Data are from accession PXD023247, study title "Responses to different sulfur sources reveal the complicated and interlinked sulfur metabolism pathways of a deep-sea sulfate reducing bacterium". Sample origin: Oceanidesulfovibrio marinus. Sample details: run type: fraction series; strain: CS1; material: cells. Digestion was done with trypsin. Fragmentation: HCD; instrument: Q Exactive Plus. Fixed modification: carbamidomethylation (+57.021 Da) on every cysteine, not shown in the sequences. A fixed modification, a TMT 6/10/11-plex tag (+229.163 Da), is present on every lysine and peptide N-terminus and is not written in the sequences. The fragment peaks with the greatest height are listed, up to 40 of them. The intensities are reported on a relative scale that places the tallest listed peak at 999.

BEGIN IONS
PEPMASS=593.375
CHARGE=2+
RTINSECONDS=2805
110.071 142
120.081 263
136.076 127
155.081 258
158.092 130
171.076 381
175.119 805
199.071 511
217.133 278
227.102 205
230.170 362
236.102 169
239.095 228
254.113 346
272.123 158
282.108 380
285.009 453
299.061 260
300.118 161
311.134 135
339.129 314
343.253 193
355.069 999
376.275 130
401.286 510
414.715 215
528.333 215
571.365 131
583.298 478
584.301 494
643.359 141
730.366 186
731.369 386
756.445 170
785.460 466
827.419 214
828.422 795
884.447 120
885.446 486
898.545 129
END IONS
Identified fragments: 175.119: y1 +R, 401.286: y3 +LL, 343.253: b1 +L, 571.365: b3 +VE, 785.460: b5 +VD, 898.545: b6 +L, 158.092: y1-NH3, 230.170: intact tag
Match: LVEVDLLR
Match probability: 0.98
Chemical formula: C51[13C]4H97N12[15N]O15
Intensity explained: 22%
Protein: Cobyrinate a,c-diamide synthase (cbiA, A0ABX6NJ58)
Species: Oceanidesulfovibrio marinus